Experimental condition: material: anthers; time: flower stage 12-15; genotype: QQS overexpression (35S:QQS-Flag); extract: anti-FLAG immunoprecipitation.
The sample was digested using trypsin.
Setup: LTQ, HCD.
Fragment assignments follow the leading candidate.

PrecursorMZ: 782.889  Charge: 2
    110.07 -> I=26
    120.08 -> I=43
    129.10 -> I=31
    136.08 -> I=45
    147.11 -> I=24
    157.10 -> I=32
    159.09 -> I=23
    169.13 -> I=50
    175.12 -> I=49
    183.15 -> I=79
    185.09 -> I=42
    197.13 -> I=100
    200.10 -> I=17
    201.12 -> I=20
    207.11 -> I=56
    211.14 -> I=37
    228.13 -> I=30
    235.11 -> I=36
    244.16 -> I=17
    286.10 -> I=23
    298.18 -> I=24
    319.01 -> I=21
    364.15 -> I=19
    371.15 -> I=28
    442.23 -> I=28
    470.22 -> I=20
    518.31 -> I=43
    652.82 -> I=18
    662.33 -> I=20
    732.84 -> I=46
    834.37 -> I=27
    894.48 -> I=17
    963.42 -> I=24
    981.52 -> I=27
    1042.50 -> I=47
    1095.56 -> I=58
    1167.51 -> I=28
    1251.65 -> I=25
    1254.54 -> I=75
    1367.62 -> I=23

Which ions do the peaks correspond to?
imm(F) (120.08), a2 (157.10), y1 (175.12), b2 (185.09), b4 (371.15), a5 (442.23), b5 (470.22), y4 (518.31), y7 (894.48), y8 (981.52), y9 (1095.56), y11 (1251.65)

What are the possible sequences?
SPEGVNSTFQPVFR
Certainty: almost certain

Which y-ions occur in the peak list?
y1, y4, y7, y8, y9 and y11.

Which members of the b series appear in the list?
b2, b4 and b5.

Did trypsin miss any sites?
Zero missed sites.